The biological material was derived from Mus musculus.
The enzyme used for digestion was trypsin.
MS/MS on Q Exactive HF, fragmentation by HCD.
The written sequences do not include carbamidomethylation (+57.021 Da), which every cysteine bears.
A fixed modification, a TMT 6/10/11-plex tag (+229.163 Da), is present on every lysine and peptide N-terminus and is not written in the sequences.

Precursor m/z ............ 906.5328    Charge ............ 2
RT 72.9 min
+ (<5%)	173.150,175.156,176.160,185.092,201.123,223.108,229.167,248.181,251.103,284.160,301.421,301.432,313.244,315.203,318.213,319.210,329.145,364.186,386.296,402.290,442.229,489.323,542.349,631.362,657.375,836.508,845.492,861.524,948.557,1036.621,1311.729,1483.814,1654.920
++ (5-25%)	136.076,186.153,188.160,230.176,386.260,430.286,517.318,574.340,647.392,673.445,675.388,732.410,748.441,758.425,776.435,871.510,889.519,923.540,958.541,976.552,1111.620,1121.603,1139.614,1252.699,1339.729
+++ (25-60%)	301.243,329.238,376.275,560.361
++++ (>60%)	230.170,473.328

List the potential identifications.
#1 VTSGTTLSYLSPK (prob. 0.99)

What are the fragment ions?
Imm-Y (136.076) | int. SP (185.092) | int. LS (201.123) | int. SY-CO (223.108) | cleaved tag (230.170) | int. SY (251.103) | a1 (301.243) | b1 (329.238) | int. LSY (364.186) | y1 (376.275) | a2 (402.290) | b2 (430.286) | y2 (473.328) | a3 (489.323) | b3 (517.318) | y3-H2O (542.349) | y3 (560.361) | b4 (574.340) | a5 (647.392) | b5-H2O (657.375) | y4 (673.445) | b5 (675.388) | a6 (748.441) | b6-H2O (758.425) | b6 (776.435) | y5 (836.508) | a7 (861.524) | b7-H2O (871.510) | b7 (889.519) | y6 (923.540) | a8 (948.557) | b8-H2O (958.541) | b8 (976.552) | y7 (1036.621) | a9 (1111.620) | b9-H2O (1121.603) | b9 (1139.614) | b10 (1252.699) | a11 (1311.729) | b11 (1339.729) | y12 (1483.814)

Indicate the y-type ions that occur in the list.
y1, y2, y3, y4, y5, y6, y7 and y12.

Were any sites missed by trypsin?
None present.

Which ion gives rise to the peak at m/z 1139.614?
m/z 1139.614 is identified as b9, representing the first 9 residues (VTSGTTLSY), charge 1+.